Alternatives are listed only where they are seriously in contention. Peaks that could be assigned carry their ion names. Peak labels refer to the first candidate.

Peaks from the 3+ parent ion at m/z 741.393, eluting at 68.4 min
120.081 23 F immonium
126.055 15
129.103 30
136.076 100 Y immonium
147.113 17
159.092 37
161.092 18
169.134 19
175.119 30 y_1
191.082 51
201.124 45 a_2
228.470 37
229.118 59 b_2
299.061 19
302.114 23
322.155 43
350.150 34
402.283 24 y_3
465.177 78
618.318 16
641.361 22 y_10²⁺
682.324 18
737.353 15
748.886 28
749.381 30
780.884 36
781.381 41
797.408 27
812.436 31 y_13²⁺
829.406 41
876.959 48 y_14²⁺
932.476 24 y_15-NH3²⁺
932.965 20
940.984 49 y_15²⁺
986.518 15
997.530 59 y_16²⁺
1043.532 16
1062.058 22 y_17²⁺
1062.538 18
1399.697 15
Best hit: VELQELNDRFANYIDKVR
Probability: 0.90
Modifications: none
Elemental formula: C98H156N28O31
Matched intensity: 42%
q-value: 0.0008
Residues whose order the peaks leave open: L6-D8, R9-D15, K16-V17

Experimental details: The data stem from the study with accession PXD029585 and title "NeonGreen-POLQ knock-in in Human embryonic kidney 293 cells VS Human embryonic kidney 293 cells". The biological source of the sample is Homo sapiens. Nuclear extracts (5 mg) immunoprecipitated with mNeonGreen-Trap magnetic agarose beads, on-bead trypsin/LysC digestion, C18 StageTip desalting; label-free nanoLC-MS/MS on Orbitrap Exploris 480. Sample details: strain: HEK-293T; material: nuclear extract; extract: mNeonGreen-Trap immunoprecipitation. The digest was prepared with trypsin. Measured on Orbitrap Exploris 480 (HCD).